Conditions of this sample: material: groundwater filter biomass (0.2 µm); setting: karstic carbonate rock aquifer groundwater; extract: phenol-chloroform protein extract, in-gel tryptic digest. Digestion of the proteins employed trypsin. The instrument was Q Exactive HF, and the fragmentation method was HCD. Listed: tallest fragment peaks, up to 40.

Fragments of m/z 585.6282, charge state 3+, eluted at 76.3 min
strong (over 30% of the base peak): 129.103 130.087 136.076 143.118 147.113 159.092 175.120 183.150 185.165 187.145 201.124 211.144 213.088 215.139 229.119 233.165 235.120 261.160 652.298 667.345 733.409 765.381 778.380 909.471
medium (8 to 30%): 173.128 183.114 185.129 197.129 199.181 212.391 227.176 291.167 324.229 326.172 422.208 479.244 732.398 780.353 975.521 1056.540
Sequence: WDPHMIPILTEM[Oxidation]AGK (0.90)
Modifications: oxidation on M12; Chemical formula: C79H123N19O22S2; Monoisotopic mass: 1753.8531 Da; Precursor error: +5.5 ppm; Matched intensity: 30%; Bond coverage: 5 of 14; Residues whose order the peaks leave open: W1-I6, P7-I8, T10-E11, M12-G14
Identified fragments:
129.103 y1-H2O
130.087 y1-NH3
147.113 y1
159.092 immonium W
324.229 internal IPI
422.208 y4
479.244 internal PHMI
652.298 y6
765.381 y7
780.353 b6
975.521 y9